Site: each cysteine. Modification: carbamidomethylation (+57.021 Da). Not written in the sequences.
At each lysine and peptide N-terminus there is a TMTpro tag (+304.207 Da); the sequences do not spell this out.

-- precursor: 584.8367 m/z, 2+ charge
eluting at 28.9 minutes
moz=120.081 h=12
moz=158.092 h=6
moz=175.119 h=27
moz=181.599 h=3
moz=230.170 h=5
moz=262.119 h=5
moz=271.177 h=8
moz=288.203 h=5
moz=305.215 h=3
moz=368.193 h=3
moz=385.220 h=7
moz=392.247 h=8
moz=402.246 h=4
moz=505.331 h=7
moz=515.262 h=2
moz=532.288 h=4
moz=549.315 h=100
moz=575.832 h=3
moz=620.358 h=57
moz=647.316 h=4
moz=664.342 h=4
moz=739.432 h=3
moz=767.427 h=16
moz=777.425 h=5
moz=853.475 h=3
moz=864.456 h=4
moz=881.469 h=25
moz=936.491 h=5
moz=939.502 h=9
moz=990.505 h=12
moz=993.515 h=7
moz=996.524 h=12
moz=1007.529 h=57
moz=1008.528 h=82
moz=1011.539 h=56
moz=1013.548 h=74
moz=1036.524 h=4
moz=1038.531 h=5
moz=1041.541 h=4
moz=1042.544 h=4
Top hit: SLDFNLR
Chance of being right: 99%
Alternative assignments: none found
Modified residues: only the fixed ones
Elemental formula: C46[13C]7H86N12[15N]2O15
Theoretical neutral mass: 1167.6573 Da
Observed mass: 1167.659 Da
Peptide ends: one end was not made by the enzyme
Fragment annotation:
moz=120.081 h=12 label=immonium F
moz=158.092 h=6 label=y1-NH3
moz=175.119 h=27 label=y1
moz=181.599 h=3 label=?
moz=230.170 h=5 label=?
moz=262.119 h=5 label=internal FN
moz=271.177 h=8 label=y2-NH3
moz=288.203 h=5 label=y2
moz=305.215 h=3 label=cleaved tag
moz=368.193 h=3 label=?
moz=385.220 h=7 label=y3-NH3
moz=392.247 h=8 label=b1
moz=402.246 h=4 label=y3
moz=505.331 h=7 label=b2
moz=515.262 h=2 label=?
moz=532.288 h=4 label=y4-NH3
moz=549.315 h=100 label=y4
moz=575.832 h=3 label=parent-H2O++
moz=620.358 h=57 label=b3
moz=647.316 h=4 label=y5-NH3
moz=664.342 h=4 label=y5
moz=739.432 h=3 label=a4
moz=767.427 h=16 label=b4
moz=777.425 h=5 label=y6
moz=853.475 h=3 label=a5
moz=864.456 h=4 label=?
moz=881.469 h=25 label=b5
moz=936.491 h=5 label=?
moz=939.502 h=9 label=?
moz=990.505 h=12 label=?
moz=993.515 h=7 label=?
moz=996.524 h=12 label=?
moz=1007.529 h=57 label=?
moz=1008.528 h=82 label=?
moz=1011.539 h=56 label=?
moz=1013.548 h=74 label=?
moz=1036.524 h=4 label=?
moz=1038.531 h=5 label=?
moz=1041.541 h=4 label=?
moz=1042.544 h=4 label=?

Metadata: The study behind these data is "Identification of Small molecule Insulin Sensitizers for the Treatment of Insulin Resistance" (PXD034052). Sample: Mus musculus. Reduction, alkylation, SP3 cleanup, trypsin/Lys-C digestion, TMTpro-16plex labelling, pooling, basic pH reverse-phase fractionation (24 fractions, 12 analysed), stage-tip desalting, LC-MS/MS on Orbitrap Eclipse. The digest was prepared with trypsin. The instrument was Orbitrap Eclipse, and the fragmentation method was HCD.